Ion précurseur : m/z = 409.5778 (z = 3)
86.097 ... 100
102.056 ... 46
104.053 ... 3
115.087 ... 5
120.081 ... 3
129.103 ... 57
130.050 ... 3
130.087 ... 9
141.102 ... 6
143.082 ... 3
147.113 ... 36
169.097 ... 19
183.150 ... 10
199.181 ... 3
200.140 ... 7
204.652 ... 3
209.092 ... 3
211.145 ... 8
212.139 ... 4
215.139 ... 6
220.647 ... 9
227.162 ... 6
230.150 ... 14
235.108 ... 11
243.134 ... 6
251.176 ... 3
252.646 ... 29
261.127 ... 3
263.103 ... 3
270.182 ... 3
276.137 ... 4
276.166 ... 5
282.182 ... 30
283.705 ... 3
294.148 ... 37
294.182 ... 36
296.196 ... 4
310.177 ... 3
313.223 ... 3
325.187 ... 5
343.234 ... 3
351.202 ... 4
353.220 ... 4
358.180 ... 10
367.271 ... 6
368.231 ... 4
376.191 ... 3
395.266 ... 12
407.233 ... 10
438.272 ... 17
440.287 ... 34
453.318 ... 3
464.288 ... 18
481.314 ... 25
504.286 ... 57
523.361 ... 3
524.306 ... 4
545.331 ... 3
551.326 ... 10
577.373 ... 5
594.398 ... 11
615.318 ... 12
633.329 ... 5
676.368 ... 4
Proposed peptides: {"AKPALLEPIM(+15.99)K": 0.99}
Modified residues: oxidation on M10; Chemical formula: C56H99N13O15S; Bond coverage: 8 of 10; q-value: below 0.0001; Protein: Elongation factor G (fusA, Q7N9B2); Location: 605-615; Taxon: Photorhabdus laumondii; Precursor neutral mass: 1225.712 Da; Stretches of unproven order: A1-K2, P3-A4
What each peak is:
86.097 ... 100 = immonium L/I
102.056 ... 46 = immonium E
104.053 ... 3 = immonium M
115.087 ... 5 = none
120.081 ... 3 = none
129.103 ... 57 = y_1-H2O
130.050 ... 3 = none
130.087 ... 9 = y_1-NH3
141.102 ... 6 = internal-PA-CO
143.082 ... 3 = none
147.113 ... 36 = y_1
169.097 ... 19 = internal-PA
183.150 ... 10 = internal-PI-CO
199.181 ... 3 = none
200.140 ... 7 = b_2
204.652 ... 3 = none
209.092 ... 3 = none
211.145 ... 8 = internal-PI
212.139 ... 4 = none
215.139 ... 6 = internal-LE-CO
220.647 ... 9 = y_4-CH4SO^2+
227.162 ... 6 = none
230.150 ... 14 = y_2-CH4SO
235.108 ... 11 = none
243.134 ... 6 = internal-LE
251.176 ... 3 = none
252.646 ... 29 = y_4^2+
261.127 ... 3 = internal-IM(+15.99)
263.103 ... 3 = none
270.182 ... 3 = none
276.137 ... 4 = y_2-H2O
276.166 ... 5 = none
282.182 ... 30 = internal-PAL
283.705 ... 3 = none
294.148 ... 37 = y_2
294.182 ... 36 = none
296.196 ... 4 = none
310.177 ... 3 = none
313.223 ... 3 = none
325.187 ... 5 = none
343.234 ... 3 = y_3-CH4SO
351.202 ... 4 = b_4-NH3
353.220 ... 4 = b_7-H2O^2+
358.180 ... 10 = internal-PIM(+15.99)
367.271 ... 6 = none
368.231 ... 4 = b_4
376.191 ... 3 = none
395.266 ... 12 = internal-PALL
407.233 ... 10 = y_3
438.272 ... 17 = none
440.287 ... 34 = y_4-CH4SO
453.318 ... 3 = a_5
464.288 ... 18 = b_5-NH3
481.314 ... 25 = b_5
504.286 ... 57 = y_4
523.361 ... 3 = none
524.306 ... 4 = internal-PALLE
545.331 ... 3 = none
551.326 ... 10 = none
577.373 ... 5 = b_6-NH3
594.398 ... 11 = b_6
615.318 ... 12 = y_5-H2O
633.329 ... 5 = y_5
676.368 ... 4 = none

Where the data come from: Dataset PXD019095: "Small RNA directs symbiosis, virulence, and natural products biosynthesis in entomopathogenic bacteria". Organism of origin: Photorhabdus laumondii. Enzyme used for proteolysis: trypsin. The instrument in this experiment was Q Exactive.